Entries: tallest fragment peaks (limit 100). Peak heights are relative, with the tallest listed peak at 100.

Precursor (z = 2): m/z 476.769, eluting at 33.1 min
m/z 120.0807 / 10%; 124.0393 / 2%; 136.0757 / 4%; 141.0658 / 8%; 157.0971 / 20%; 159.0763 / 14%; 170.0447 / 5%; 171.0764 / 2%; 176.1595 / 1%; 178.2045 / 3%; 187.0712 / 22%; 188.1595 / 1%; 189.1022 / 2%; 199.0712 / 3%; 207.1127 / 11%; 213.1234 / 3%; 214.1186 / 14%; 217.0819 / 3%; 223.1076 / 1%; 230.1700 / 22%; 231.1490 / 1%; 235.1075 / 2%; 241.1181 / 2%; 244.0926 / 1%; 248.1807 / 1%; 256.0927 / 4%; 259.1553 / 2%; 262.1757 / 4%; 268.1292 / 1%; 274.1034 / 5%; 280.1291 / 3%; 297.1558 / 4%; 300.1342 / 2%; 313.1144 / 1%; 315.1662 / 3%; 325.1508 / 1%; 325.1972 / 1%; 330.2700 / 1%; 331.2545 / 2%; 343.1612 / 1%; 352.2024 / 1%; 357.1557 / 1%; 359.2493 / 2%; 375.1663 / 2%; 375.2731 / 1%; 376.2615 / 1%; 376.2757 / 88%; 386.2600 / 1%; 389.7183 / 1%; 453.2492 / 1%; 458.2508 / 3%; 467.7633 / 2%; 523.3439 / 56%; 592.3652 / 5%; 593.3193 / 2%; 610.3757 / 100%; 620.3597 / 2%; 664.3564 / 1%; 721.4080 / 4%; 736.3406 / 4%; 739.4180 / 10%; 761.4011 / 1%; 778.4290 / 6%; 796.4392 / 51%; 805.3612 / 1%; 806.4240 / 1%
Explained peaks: 610.3757 y_3 | 376.2757 y_1 | 523.3439 y_2 | 796.4392 y_5 | 230.1700 cleaved tag | 187.0712 internal GE | 157.0971 b_2 | 214.1186 b_3 | 159.0763 internal GE-CO | 207.1127 internal SF-CO | 120.0807 imm(F) | 739.4180 y_4 | 778.4290 y_5-H2O | 592.3652 y_3-H2O | 274.1034 internal GES | 256.0927 internal GES-H2O | 721.4080 y_4-H2O | 315.1662 a_4 | 217.0819 internal ES | 199.0712 internal ES-H2O | 467.7633 p-H2O++ | 359.2493 y_1-NH3 | 235.1075 internal SF | 389.7183 y_5-H2O++ | 325.1508 b_4-H2O | 343.1612 b_4
What it could be: {"GVGESFK[TMT6plex]": "98%"}
Calculated monoisotopic mass: 951.5228 Da; Explained intensity: 85%; Cleavages seen: 5 of 6; Residues the ladder does not order: G1-V2

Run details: The sample was obtained from Mus musculus. Sample details: run type: fraction series; material: liver; genotype: Hlcs floxed; time: 24 h fasted; tmt mix: eGFP-injected control and iCre-injected Hlcs liver knockout; fraction: 23. Proteolysis: trypsin. MS/MS on Orbitrap Fusion Lumos, fragmentation by HCD.